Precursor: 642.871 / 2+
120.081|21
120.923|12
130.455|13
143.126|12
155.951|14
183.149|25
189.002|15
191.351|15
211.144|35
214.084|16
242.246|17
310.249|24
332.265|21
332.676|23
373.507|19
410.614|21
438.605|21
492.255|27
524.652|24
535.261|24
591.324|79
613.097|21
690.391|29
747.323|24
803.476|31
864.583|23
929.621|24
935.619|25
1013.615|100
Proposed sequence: DGVPILVVGPYR (90%)
Chemical formula: C60H97N15O16
Calculated mass: 1283.7238 Da
Explained intensity: 35%
Backbone bonds with an ion: 5 of 11
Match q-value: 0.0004
Protein match: DNA-binding response regulator (THSYN_07685, A0A2K8U5I7)
Precursor neutral mass: 1283.727 Da
Order not shown by the fragments: D1-V3, P4-I5, G9-R12
Fragment annotation: 492.255 is y4; 591.324 is y5; 690.391 is y6; 803.476 is y7; 1013.615 is y9

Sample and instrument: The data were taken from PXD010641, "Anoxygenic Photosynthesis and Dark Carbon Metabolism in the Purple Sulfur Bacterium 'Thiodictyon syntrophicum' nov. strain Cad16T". The origin of the sample is Candidatus Thiodictyon syntrophicum str. Cad16. The protein sample was treated with trypsin for digestion. The measurements used Q Exactive as the mass spectrometer and HCD for fragmentation.